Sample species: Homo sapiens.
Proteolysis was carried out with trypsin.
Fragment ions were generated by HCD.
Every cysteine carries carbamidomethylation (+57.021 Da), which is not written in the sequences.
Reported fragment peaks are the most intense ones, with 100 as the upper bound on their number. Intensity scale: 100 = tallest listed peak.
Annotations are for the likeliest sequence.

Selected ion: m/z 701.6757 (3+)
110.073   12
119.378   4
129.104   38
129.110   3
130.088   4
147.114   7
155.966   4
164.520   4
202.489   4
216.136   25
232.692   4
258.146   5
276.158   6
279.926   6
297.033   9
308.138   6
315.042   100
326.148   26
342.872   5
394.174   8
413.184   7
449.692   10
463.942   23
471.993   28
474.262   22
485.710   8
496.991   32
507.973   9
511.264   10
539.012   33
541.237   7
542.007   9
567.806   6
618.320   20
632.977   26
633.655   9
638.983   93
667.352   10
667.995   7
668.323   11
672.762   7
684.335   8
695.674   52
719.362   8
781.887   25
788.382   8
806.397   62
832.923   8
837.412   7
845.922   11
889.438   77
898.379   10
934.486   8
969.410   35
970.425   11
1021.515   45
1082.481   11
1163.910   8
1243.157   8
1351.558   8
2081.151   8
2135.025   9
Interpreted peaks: 147.114: y1 +K, 276.158: y2 +E, 474.262: y4 +PT, 618.320: y6 +GS, 719.362: y7 +T, 806.397: y8 +S, 934.486: y9 +K, 1021.515: y10 +S, 511.264: y10++, 567.806: y11++ +L, 667.352: y13++ +QA, 781.887: y16++ +GGD, 845.922: y17++ +Q, 889.438: y18++ +S, 638.983: y19+++ +H, 667.995: y20+++ +S, 326.148: b3 +TSH, 413.184: b4 +S, 541.237: b5 +Q, 898.379: b9, 449.692: b9++, 969.410: b10 +A, 1082.481: b11 +L, 129.104: y1-H2O, 130.088: y1-NH3, 258.146: y2-H2O, 788.382: y8-H2O, 837.412: y17-NH3++, 308.138: b3-H2O, 970.425: b20-NH3++, 695.674: precursor-H2O+++, 216.136: int SK, 110.073: imm H, 668.323: y20+++ iso1
ID: TSHSQGGDQALSKSTGSPTEK, probability 99%
Precursor error: +8.4 ppm
Backbone bonds with an ion: 16 of 20
Source protein: Carbohydrate sulfotransferase 9 (CHST9, Q7L1S5)